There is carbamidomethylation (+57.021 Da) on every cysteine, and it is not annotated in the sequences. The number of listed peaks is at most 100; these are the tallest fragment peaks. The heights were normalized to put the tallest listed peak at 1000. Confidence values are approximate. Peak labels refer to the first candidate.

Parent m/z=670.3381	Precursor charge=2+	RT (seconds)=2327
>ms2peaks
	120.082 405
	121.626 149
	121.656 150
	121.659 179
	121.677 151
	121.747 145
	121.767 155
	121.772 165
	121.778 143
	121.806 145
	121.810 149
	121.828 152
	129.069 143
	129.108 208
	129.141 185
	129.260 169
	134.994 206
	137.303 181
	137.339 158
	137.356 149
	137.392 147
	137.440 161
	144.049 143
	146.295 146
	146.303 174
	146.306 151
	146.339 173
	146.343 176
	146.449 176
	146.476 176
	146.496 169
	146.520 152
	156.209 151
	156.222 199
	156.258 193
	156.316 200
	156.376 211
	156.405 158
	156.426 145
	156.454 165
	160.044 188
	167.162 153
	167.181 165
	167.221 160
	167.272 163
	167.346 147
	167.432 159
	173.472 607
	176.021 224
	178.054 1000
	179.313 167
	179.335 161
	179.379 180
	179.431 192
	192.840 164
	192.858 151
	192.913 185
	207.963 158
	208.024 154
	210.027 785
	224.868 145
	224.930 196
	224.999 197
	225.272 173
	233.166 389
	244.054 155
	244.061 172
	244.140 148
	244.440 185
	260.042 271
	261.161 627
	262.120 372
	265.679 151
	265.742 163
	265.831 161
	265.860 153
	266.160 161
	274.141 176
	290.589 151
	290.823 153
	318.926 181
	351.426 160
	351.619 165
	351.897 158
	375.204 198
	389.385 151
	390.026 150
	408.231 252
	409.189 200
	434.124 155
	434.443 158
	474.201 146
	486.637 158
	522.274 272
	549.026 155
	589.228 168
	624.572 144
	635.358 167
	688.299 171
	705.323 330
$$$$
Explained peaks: 705.323 (y6), 261.161 (b2 +LF), 408.231 (b3 +F), 522.274 (b4 +N), 635.358 (b5 +I), 688.299 (y6-NH3), 233.166 (a2), 120.082 (F immonium)
Best hit: LFFNIPDFNNV, 0.40
Observed mass: 1338.662 Da

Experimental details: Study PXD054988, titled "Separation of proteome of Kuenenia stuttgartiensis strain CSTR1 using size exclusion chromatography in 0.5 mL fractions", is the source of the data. Sample: Candidatus Kuenenia stuttgartensis. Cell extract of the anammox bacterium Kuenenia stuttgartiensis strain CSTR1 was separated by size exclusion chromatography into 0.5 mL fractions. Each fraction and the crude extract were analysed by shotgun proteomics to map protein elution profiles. Sample conditions: run type: fraction series; strain: CSTR1; material: cell extract; extract: size exclusion fraction F3 (0.5 mL); fraction: F3. Enzymatic digestion was performed using trypsin. Setup: Orbitrap Fusion, HCD.